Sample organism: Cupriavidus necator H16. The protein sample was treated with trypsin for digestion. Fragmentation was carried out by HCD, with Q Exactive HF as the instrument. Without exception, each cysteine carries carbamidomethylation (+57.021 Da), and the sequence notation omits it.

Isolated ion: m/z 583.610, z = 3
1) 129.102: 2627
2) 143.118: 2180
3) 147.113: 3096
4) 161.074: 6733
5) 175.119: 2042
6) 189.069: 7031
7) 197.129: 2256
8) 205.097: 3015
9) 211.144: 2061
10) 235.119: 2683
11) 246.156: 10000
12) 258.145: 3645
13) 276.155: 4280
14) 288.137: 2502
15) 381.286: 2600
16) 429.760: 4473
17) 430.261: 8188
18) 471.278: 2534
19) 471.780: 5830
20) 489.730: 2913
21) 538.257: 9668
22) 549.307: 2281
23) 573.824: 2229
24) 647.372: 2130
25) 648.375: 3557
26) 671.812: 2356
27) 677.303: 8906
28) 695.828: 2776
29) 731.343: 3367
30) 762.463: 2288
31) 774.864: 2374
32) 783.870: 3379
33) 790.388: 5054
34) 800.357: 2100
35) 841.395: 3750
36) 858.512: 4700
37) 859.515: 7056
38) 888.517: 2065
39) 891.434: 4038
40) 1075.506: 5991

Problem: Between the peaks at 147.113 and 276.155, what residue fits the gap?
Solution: The gap comes to 129.042. The residue that fits is glutamate (E), residue mass 129.043.

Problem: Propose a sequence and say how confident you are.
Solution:
1. GMVASLDPHSSYLDEK, very high

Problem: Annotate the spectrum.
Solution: y1 147.11, y2 276.16, y7 841.40, y8^2 489.73, y9 1075.51, y9^2 538.26, y12^2 695.83, y13^2 731.34, b2 189.07, b3 288.14, y1-H2O 129.10, y2-H2O 258.15, a2 161.07

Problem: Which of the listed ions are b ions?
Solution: b2 and b3.